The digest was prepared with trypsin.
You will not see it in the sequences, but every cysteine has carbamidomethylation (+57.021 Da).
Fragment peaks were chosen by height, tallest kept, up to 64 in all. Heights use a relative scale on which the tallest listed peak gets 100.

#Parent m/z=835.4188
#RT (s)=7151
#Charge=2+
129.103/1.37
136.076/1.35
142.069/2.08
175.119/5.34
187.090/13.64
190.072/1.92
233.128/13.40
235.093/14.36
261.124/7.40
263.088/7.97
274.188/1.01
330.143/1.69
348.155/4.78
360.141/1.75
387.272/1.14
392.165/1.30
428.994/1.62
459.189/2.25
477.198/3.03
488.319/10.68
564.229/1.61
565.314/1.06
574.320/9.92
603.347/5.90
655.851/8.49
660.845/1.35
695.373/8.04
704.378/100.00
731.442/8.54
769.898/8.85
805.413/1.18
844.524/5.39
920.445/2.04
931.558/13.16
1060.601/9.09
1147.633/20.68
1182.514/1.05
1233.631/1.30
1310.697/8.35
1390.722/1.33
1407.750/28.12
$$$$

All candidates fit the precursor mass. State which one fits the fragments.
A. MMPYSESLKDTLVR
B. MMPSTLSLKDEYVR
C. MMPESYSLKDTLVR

Choice A, MMPYSESLKDTLVR. Compare the matched b and y ions: 19 for A, 9 for B and 16 for C.

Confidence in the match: firm, 99%
Peaks accounted for:
704.378 y12++
1407.750 y12
1147.633 y10
235.093 a2
233.128 int(PY-CO)
931.558 y8
488.319 y4
574.320 y10++
1060.601 y9
769.898 y13++
731.442 y6
655.851 y11++
1310.697 y11
695.373 y12-H2O++
263.088 b2
261.124 int(PY)
603.347 y5
844.524 y7
175.119 y1
348.155 int(PYS)
477.198 int(PYSE)
360.141 b3
330.143 int(PYS-H2O)
564.229 int(PYSES)
136.076 immonium Y
1390.722 y12-NH3
392.165 int(MPY)
387.272 y3
565.314 y10-H2O++
1182.514 b10
274.188 y2